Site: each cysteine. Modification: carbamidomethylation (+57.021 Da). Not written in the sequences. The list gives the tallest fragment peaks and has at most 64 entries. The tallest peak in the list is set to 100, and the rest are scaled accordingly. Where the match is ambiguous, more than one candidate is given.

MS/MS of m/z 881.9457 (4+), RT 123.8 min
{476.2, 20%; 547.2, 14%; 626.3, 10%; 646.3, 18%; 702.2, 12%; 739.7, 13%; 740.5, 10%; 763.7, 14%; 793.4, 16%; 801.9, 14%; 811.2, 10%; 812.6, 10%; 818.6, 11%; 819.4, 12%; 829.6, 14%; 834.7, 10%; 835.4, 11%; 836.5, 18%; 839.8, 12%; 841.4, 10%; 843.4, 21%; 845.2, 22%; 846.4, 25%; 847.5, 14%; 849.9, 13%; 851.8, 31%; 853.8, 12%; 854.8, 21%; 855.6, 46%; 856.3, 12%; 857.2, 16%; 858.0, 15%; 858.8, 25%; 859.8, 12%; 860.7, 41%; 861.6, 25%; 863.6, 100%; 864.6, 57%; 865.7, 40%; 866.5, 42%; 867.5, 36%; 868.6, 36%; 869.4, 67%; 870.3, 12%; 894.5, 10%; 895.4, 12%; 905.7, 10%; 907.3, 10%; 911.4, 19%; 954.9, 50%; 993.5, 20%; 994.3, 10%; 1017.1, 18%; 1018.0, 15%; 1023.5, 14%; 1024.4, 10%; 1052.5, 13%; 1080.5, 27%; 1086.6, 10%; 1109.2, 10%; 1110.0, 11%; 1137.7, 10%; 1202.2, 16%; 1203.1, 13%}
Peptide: unknown
Measured neutral mass: 3523.754 Da

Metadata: Enzyme: trypsin. Peptide fragmentation: CID. Fragment tolerance: 0.5 m/z.